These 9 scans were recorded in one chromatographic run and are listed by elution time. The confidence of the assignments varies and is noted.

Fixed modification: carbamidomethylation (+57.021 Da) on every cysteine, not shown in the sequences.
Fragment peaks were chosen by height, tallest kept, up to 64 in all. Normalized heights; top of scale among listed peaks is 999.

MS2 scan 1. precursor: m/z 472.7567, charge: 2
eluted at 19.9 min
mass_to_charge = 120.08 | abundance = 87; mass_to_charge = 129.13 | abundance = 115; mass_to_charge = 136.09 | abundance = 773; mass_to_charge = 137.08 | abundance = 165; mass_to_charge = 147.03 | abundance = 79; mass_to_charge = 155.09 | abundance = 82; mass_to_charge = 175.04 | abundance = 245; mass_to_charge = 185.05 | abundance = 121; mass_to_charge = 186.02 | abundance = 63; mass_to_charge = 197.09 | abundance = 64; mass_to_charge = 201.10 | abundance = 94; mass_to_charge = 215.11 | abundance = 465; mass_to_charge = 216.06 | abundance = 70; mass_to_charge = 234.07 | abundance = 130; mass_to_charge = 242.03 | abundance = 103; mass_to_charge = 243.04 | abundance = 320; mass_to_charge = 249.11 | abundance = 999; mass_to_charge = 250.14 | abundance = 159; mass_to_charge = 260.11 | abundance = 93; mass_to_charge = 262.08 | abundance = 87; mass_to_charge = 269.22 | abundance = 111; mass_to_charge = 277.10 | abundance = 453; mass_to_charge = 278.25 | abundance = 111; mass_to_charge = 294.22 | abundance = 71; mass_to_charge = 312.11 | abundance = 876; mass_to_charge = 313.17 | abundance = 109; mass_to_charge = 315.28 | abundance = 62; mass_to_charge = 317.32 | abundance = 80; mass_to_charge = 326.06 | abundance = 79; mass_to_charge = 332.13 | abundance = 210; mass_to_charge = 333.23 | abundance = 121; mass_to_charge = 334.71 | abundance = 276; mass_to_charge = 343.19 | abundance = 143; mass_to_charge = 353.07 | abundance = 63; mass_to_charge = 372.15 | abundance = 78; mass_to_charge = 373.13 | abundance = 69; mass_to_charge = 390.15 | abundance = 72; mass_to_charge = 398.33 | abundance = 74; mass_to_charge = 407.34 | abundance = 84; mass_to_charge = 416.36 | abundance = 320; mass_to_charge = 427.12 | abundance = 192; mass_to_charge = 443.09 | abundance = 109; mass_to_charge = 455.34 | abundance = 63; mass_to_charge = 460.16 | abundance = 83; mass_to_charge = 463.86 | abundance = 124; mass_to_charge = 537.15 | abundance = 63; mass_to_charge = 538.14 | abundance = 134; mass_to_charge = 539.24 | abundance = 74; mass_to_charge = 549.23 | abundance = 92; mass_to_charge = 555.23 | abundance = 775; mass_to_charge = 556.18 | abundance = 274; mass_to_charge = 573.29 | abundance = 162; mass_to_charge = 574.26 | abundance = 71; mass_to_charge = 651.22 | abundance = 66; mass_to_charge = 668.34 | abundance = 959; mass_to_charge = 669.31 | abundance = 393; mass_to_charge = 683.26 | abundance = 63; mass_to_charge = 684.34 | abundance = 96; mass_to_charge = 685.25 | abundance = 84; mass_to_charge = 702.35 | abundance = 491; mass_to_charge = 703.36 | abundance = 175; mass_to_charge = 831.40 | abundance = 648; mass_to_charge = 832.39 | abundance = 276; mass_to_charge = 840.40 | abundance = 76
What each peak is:
129.13 → y1-H2O
147.03 → y1
201.10 → y2-NH3
215.11 → a2
243.04 → b2
315.28 → y3-NH3
332.13 → y3
372.15 → b3
416.36 → y7++
460.16 → y4
463.86 → precursor-H2O++
573.29 → y5
574.26 → y5 13C
684.34 → y6-H2O
702.35 → y6
703.36 → y6 13C
831.40 → y7
832.39 → y7 13C
Possible sequences:
1) IEELQNAK [0.99]
Intensity explained: 29%
Bonds covered: 6 of 7
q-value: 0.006
Neutral mass: 943.499 Da
Order taken from the database: N6-A7

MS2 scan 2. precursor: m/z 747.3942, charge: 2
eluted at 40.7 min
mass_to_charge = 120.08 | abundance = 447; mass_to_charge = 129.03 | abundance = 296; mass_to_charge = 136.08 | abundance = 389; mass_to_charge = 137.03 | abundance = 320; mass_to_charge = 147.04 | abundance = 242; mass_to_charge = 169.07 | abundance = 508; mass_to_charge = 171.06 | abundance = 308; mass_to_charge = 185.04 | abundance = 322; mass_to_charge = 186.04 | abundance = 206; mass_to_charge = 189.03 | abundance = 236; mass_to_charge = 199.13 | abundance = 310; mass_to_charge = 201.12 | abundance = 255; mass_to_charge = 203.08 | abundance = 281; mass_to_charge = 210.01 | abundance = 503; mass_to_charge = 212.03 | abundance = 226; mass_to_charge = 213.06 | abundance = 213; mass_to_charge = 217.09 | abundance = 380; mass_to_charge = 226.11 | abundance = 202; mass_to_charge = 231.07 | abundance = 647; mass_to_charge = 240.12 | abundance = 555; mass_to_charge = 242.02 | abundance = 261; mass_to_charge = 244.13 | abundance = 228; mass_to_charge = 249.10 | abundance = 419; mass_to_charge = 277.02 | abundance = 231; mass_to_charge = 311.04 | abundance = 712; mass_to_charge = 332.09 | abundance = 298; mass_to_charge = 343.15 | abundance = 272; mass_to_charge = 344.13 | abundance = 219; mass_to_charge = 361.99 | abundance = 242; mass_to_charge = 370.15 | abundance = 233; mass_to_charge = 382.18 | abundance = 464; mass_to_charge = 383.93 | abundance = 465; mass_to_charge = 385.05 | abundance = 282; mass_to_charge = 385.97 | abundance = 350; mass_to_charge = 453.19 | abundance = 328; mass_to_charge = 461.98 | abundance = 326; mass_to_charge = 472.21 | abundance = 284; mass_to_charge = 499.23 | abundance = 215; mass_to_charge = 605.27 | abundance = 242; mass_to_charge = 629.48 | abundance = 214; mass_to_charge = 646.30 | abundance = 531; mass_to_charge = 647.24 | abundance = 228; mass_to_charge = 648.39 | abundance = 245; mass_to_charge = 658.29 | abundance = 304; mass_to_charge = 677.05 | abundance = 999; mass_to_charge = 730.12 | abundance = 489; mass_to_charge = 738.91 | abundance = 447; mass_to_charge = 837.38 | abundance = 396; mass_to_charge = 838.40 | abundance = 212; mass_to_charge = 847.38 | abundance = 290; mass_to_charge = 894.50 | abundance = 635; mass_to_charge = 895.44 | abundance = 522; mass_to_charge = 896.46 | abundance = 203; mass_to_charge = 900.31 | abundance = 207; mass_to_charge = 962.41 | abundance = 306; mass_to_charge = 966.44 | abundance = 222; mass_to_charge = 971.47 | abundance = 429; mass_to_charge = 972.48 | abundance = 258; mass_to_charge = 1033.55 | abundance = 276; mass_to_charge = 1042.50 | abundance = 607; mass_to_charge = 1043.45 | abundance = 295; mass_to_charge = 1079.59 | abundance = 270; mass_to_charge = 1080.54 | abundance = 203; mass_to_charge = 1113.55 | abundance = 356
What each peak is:
129.03 → y1-H2O
136.08 → imm Y
147.04 → y1
203.08 → a2
231.07 → b2
242.02 → y2-H2O
343.15 → y3-H2O
894.50 → y8
1079.59 → y10
1080.54 → y10 13C
Possible sequences:
1) TELANAPAYTTTLK [0.90]
Intensity explained: 16%
Bonds covered: 4 of 13
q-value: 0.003
Neutral mass: 1492.774 Da
Order taken from the database: T1-E2, L3-A4, N5-A6, P7-L13

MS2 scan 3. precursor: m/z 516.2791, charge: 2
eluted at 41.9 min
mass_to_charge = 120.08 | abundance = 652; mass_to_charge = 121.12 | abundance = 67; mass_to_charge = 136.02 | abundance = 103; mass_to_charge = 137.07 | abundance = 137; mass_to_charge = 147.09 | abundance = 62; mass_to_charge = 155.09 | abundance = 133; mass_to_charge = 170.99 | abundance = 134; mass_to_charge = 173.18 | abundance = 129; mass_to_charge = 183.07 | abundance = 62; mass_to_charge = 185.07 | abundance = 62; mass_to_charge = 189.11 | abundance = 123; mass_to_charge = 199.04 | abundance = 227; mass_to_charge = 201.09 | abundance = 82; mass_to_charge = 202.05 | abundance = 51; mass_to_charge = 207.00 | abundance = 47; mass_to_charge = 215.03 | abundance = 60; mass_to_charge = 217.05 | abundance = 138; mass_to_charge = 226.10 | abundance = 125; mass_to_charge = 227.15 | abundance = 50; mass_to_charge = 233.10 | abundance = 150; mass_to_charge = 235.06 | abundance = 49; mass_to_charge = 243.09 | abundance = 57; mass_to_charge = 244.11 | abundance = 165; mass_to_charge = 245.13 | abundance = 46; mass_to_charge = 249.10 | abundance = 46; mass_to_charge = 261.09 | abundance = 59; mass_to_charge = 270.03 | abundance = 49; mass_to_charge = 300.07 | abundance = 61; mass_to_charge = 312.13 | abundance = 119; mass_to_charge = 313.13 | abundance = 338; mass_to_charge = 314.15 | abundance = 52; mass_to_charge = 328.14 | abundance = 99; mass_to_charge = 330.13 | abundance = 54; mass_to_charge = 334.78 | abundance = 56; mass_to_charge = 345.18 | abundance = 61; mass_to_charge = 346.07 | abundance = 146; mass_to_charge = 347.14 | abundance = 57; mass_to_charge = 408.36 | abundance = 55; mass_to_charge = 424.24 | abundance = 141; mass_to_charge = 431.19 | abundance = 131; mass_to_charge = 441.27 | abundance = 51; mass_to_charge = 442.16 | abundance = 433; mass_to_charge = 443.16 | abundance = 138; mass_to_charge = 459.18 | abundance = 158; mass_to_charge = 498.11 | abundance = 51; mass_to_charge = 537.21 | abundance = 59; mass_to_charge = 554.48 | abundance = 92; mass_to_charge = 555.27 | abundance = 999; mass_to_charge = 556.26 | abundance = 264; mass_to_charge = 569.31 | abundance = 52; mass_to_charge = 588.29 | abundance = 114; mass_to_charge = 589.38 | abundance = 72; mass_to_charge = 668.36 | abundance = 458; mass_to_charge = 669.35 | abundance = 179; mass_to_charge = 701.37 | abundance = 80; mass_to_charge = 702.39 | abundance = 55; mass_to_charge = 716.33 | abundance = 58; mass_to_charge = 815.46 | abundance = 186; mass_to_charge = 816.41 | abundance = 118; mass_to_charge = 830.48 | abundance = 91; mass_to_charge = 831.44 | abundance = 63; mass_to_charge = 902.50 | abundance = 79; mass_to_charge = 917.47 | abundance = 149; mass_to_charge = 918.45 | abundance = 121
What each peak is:
189.11 → a2
199.04 → b2-H2O
217.05 → b2
312.13 → b3-H2O
313.13 → y2-H2O
330.13 → b3
408.36 → y6++
442.16 → y3-H2O
701.37 → b6
815.46 → y6
816.41 → y6 13C
902.50 → y7
Possible sequences:
1) ESLLEERR [0.60]
2) other [0.40]
Neutral mass: 1030.544 Da

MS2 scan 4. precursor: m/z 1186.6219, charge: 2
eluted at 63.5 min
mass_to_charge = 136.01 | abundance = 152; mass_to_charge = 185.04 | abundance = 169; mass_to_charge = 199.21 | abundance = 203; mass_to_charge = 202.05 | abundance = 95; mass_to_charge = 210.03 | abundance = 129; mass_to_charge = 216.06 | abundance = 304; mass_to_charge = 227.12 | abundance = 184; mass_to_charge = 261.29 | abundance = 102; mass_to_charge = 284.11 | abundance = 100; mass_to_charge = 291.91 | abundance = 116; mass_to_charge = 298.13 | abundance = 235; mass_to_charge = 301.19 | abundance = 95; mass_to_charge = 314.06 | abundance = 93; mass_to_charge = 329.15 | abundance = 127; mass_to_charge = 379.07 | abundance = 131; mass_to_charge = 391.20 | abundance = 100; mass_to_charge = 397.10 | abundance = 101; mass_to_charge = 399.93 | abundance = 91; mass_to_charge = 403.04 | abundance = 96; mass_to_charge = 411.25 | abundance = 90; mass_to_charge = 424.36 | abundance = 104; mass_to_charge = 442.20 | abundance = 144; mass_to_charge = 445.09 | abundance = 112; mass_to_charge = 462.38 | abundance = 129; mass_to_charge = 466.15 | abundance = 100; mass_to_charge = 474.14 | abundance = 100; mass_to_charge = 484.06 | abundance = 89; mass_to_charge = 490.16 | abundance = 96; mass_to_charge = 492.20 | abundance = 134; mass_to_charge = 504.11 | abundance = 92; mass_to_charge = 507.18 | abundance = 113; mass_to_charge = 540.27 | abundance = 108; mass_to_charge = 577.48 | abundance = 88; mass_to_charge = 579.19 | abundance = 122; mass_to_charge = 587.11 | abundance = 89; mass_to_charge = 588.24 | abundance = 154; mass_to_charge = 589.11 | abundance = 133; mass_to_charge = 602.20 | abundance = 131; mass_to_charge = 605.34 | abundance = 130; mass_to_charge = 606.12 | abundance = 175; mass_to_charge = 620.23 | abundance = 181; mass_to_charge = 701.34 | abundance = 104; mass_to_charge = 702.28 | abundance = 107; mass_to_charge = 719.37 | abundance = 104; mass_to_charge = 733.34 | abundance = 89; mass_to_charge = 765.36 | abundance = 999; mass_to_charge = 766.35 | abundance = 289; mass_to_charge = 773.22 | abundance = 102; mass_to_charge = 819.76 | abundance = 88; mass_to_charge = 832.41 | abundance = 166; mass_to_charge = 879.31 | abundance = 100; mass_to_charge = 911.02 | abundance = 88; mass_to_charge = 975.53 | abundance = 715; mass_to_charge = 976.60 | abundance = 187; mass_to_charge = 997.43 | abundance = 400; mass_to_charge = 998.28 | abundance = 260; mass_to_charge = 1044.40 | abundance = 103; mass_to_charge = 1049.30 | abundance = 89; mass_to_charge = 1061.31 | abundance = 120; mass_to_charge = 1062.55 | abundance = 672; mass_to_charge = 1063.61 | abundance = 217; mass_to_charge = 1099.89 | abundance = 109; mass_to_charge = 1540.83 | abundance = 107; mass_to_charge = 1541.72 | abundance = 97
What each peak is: none made
Possible sequences: unidentified
Neutral mass: 2371.229 Da

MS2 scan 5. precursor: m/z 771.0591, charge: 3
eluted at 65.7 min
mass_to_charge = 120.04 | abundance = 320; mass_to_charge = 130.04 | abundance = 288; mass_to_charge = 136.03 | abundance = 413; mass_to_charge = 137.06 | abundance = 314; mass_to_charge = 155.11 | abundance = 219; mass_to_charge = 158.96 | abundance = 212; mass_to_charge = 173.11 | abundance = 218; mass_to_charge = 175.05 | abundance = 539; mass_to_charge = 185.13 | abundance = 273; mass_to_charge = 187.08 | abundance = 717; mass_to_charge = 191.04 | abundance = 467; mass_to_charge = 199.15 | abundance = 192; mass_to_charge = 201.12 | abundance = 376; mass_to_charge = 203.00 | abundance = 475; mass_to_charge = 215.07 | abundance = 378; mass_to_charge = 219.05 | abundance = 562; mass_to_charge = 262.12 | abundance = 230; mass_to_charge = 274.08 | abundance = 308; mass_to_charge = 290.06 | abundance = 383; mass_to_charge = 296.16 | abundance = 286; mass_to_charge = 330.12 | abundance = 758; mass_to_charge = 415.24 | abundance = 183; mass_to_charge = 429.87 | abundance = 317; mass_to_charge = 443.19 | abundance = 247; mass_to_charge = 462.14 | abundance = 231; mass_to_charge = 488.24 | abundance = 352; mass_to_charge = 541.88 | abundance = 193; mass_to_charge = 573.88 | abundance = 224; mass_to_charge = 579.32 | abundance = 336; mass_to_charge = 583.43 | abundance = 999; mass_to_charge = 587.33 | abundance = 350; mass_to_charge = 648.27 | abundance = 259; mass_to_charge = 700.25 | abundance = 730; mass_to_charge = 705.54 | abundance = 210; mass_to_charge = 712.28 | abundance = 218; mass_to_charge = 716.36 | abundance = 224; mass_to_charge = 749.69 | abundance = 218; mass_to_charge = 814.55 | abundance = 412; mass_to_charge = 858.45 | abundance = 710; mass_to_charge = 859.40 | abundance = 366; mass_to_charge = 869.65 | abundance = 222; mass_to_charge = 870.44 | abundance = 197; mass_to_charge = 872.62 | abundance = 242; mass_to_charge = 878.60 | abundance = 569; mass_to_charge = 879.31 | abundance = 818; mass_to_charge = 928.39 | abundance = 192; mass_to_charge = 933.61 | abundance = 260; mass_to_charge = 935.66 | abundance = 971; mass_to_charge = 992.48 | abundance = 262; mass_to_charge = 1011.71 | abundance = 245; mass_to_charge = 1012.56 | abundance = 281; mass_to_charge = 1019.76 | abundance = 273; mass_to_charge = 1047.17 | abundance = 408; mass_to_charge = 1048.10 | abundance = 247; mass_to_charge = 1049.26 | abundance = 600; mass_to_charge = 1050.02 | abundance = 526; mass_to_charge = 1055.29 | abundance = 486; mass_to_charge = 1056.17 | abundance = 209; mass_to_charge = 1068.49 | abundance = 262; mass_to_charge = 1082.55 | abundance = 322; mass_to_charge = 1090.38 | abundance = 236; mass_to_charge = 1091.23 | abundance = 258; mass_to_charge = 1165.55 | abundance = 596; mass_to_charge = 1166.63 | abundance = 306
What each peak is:
120.04 → imm F
130.04 → y1-NH3
158.96 → imm W
175.05 → a2
185.13 → b2-H2O
203.00 → b2
262.12 → y2
274.08 → b3
429.87 → y7++
462.14 → y4
573.88 → b10++
583.43 → y10++
648.27 → y5
716.36 → y12++
858.45 → y7
859.40 → y7 13C
872.62 → y15++
1019.76 → y17++
1055.29 → y18++
1068.49 → y9
1090.38 → y19++
1165.55 → y10
1166.63 → y10 13C
Possible sequences:
1) MAAFM[+15.9949]ALQHEPPLPIWSLDK [0.60]
2) M[+15.9949]AAFMALQHEPPLPIWSLDK [0.35]
Positional isomers that this scan does not fully resolve.
Neutral mass: 2310.155 Da

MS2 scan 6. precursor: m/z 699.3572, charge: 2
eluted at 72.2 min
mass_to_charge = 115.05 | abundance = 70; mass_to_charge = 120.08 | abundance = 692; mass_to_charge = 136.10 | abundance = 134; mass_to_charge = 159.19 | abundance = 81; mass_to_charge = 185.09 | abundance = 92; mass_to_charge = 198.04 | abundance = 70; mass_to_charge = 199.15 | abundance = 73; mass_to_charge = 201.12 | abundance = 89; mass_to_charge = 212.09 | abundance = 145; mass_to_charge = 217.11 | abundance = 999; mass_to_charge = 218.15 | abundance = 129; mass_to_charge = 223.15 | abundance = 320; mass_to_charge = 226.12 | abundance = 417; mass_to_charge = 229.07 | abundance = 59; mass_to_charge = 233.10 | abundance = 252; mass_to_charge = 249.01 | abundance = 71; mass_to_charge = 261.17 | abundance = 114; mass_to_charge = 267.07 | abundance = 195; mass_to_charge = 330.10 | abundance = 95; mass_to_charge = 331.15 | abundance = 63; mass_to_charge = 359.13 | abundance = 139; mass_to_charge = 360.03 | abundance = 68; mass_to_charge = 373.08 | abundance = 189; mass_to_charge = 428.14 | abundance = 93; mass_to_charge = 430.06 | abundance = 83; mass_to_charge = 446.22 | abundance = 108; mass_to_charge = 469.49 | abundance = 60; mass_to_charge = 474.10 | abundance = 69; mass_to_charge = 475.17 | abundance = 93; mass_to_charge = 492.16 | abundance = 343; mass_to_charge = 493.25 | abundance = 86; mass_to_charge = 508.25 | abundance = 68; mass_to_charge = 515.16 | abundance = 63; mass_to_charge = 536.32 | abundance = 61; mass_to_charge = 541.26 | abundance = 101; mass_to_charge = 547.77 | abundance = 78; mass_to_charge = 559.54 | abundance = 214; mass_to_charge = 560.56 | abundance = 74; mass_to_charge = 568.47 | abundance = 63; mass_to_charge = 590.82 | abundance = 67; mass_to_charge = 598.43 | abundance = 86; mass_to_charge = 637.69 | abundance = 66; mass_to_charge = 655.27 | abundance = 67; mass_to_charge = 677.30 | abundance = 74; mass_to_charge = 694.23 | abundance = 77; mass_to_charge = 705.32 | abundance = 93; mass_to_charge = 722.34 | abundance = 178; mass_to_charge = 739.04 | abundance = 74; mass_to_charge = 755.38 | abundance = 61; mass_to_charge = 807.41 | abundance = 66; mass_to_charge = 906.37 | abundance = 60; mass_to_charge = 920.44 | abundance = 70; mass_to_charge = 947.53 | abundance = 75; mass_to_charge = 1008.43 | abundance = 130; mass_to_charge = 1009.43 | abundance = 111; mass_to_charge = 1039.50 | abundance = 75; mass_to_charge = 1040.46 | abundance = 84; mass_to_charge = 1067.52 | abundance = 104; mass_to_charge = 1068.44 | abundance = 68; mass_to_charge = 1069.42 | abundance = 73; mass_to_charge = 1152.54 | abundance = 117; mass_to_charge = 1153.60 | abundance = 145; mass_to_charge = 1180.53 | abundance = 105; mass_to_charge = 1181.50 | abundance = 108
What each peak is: none made
Possible sequences: no confident match
Neutral mass: 1396.700 Da

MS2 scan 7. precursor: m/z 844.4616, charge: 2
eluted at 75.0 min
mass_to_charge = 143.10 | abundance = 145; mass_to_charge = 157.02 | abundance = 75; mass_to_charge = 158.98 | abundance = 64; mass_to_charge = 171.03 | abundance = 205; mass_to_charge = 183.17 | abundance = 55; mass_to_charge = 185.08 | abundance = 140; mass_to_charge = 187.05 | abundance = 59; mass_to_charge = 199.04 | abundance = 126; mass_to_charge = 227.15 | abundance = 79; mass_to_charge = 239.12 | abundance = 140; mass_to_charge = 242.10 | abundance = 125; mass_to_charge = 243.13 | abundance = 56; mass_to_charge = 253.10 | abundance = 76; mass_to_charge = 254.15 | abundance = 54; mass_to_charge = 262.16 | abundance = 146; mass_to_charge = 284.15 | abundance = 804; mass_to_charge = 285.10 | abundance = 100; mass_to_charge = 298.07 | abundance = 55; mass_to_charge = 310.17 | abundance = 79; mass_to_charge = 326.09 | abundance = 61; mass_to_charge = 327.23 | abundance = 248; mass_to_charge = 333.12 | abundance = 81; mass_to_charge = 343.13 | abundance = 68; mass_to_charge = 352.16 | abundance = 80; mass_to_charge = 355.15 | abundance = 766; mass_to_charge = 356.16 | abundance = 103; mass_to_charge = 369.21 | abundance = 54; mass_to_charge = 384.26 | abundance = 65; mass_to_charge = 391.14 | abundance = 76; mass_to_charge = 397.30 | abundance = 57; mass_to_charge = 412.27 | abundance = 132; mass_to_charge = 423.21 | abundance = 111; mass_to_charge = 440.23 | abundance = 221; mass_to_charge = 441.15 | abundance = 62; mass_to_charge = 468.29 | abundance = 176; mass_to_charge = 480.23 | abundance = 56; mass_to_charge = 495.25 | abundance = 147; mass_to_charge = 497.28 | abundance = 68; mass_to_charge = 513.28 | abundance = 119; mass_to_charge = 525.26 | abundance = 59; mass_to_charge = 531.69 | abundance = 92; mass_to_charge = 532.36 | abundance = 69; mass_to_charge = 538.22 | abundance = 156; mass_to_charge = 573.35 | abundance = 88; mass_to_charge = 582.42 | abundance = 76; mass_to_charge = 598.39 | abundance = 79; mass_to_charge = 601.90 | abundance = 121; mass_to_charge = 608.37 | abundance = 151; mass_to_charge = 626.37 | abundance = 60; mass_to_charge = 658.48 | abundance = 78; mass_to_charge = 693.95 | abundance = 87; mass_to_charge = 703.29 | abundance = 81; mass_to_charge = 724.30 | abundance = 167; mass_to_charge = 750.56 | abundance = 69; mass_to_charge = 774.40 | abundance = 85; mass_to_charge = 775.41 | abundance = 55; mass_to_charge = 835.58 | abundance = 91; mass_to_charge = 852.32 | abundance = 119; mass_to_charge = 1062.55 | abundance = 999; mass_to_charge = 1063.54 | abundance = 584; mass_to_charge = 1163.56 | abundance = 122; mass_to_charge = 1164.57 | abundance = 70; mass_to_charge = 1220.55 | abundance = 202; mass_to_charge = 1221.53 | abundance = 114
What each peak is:
143.10 → a2
157.02 → y1-H2O
158.98 → imm W
171.03 → b2
262.16 → y2
284.15 → b3
327.23 → a4
355.15 → b4
356.16 → b4 13C
391.14 → y3
440.23 → a5
468.29 → b5
497.28 → a6
525.26 → b6
531.69 → y8++
538.22 → y4
573.35 → y9-H2O++
582.42 → y9++
598.39 → a7
601.90 → y10-H2O++
608.37 → b7-H2O
626.37 → b7
693.95 → y12-H2O++
703.29 → y12++
724.30 → y5
835.58 → precursor-H2O++
852.32 → y6
1062.55 → y8
1063.54 → y8 13C
1163.56 → y9
1164.57 → y9 13C
1220.55 → y10
1221.53 → y10 13C
Possible sequences:
1) GLLALGTPLQWFESR [0.99]
Intensity explained: 72%
Bonds covered: 11 of 14
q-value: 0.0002
Neutral mass: 1686.909 Da
Order taken from the database: G1-L2, P8-L9, S14-R15

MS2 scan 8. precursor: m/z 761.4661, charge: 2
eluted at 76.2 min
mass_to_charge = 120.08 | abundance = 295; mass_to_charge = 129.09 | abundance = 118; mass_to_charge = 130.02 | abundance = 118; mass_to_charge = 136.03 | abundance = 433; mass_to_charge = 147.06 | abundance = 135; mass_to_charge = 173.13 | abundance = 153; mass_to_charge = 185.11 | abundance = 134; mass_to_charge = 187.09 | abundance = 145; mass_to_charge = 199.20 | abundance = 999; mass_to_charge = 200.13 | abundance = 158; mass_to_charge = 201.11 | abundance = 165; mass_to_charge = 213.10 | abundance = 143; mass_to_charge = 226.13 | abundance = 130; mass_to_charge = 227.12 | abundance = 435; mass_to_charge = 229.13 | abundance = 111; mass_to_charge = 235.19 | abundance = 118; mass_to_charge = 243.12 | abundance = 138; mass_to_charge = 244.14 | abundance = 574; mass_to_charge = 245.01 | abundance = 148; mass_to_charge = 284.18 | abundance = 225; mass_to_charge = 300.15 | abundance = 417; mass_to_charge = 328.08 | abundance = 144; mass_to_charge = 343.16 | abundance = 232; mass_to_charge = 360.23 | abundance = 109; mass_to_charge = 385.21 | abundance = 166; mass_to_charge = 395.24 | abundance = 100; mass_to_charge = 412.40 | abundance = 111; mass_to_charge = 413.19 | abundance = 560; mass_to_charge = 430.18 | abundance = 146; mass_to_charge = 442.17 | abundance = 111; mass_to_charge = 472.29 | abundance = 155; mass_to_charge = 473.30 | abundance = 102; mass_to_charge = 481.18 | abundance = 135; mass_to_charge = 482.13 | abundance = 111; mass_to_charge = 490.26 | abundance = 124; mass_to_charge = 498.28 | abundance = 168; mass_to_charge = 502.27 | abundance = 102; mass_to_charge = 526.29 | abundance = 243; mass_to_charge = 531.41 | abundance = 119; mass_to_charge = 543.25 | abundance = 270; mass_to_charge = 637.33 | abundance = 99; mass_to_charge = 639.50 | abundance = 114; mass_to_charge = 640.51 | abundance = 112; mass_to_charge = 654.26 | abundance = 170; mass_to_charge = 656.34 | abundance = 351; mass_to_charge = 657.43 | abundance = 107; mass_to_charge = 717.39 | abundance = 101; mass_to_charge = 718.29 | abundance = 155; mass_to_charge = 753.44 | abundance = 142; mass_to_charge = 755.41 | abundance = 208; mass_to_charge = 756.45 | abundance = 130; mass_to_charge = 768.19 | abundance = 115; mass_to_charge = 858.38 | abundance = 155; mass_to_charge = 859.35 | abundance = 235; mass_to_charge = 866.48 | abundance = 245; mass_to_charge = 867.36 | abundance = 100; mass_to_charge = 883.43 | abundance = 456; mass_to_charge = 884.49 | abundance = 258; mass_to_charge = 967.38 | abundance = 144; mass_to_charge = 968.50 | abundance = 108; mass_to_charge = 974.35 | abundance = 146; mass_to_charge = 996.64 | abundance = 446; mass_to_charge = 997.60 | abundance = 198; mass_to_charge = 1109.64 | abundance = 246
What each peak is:
129.09 → y1-H2O
130.02 → y1-NH3
147.06 → y1
199.20 → a2
226.13 → y2-H2O
227.12 → b2
244.14 → y2
284.18 → b3
343.16 → y3
385.21 → a4
395.24 → b4-H2O
413.19 → b4
442.17 → y8++
472.29 → y4
498.28 → a5
526.29 → b5
543.25 → y5
639.50 → b6 or y12-H2O++
656.34 → y6
657.43 → y6 13C
755.41 → y7
756.45 → y7 13C
866.48 → b8
867.36 → b8 13C
883.43 → y8
884.49 → y8 13C
996.64 → y9
997.60 → y9 13C
1109.64 → y10
Possible sequences:
1) LLGELLQVLAEVPK [0.99]
Intensity explained: 58%
Bonds covered: 12 of 13
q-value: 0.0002
Neutral mass: 1520.918 Da
Order taken from the database: none

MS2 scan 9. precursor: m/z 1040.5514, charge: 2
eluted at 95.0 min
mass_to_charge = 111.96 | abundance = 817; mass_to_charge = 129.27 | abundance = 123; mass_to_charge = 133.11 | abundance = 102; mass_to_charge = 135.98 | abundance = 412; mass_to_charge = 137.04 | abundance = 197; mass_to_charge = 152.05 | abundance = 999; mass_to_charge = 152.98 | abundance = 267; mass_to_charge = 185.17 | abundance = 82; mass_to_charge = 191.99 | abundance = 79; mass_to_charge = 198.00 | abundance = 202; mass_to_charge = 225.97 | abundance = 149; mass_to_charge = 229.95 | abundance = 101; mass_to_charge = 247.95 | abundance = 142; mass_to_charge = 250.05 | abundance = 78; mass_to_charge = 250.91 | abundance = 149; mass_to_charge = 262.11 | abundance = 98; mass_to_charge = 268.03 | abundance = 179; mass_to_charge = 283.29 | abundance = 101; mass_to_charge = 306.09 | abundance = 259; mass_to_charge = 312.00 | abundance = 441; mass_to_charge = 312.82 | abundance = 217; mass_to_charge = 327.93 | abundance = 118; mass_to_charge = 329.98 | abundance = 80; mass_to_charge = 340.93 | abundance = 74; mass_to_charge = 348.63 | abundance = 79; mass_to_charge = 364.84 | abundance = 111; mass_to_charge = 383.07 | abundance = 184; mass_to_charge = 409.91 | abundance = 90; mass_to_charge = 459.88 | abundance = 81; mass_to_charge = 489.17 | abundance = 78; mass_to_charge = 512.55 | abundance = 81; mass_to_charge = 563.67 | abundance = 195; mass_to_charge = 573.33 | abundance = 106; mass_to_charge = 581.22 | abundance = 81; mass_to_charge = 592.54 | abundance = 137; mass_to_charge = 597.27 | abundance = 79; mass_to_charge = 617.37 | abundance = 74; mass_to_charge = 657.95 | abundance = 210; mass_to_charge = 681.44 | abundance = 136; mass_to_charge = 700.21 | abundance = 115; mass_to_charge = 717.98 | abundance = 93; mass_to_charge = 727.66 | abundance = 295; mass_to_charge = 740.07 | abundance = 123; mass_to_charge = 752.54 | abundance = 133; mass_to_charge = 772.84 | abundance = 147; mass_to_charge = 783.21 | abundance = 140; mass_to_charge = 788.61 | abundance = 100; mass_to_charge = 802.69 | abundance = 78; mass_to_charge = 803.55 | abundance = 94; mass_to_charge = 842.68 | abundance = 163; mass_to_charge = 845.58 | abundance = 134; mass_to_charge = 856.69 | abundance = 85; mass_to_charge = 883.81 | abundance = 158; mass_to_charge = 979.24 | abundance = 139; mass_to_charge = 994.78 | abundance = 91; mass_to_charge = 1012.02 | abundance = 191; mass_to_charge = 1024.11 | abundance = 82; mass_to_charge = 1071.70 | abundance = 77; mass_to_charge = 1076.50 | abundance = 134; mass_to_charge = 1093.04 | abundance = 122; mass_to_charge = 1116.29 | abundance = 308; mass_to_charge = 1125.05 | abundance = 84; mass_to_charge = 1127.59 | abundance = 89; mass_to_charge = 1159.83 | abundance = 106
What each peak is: none made
Possible sequences: no reliable match
Neutral mass: 2079.088 Da

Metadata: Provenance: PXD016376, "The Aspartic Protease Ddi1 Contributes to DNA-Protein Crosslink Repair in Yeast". Source organism: Saccharomyces cerevisiae. The study asks whether the conserved aspartic protease Ddi1 helps repair DNA-protein crosslinks in budding yeast. Chromatin from yeast lacking WSS1 and DDI1, complemented with either wild-type DDI1 or the protease-dead ddi1-D220A and treated with hydroxyurea, was compared by SILAC proteomics. Recorded for this sample: material: chromatin fraction. The proteins underwent trypsin digestion. Which instrument and fragmentation? Orbitrap Fusion and HCD. The fragment scans are low resolution (about ±0.5 m/z).